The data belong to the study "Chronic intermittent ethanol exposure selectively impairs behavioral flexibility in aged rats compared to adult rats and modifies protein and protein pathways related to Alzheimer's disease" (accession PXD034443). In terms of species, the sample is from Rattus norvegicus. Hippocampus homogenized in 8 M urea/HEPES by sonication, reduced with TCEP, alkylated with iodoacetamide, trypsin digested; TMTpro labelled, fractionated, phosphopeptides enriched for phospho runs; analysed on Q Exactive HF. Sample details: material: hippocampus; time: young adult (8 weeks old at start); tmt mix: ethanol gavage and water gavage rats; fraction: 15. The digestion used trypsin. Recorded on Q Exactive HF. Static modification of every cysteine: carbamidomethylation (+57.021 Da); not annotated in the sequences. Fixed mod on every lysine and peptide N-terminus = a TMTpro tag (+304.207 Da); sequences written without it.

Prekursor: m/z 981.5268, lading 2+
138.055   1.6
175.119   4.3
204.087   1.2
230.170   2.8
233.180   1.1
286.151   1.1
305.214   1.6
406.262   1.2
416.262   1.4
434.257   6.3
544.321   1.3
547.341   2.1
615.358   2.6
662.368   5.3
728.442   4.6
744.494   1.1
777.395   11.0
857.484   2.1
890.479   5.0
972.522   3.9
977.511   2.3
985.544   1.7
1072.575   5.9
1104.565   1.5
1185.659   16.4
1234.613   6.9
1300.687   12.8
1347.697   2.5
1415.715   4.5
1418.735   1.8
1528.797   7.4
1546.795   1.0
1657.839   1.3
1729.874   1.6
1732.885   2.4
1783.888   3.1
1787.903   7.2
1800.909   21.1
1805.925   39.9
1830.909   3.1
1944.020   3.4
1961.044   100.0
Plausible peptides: {"ELDDISQEIAQLQR": 0.99}
Calculated monoisotopic mass: 1961.0390 Da; Backbone bonds with an ion: 12 of 13; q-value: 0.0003; Source protein: Epidermal growth factor receptor substrate 15-like 1 (Eps15l1, A0A8I6A726); Protein positions: 385-398; Measured neutral mass: 1961.039 Da
Ions assigned: 175.119 (y1), 286.151 (y2-NH3), 305.214 (intact tag), 406.262 (a1), 416.262 (y3), 434.257 (b1), 544.321 (y4), 547.341 (b2), 615.358 (y5), 662.368 (b3), 728.442 (y6), 777.395 (b4), 857.484 (y7), 890.479 (b5), 972.522 (p-H2O^2), 977.511 (b6), 985.544 (y8), 1072.575 (y9), 1185.659 (y10), 1234.613 (b8), 1300.687 (y11), 1347.697 (b9), 1415.715 (y12), 1418.735 (b10), 1528.797 (y13), 1546.795 (b11)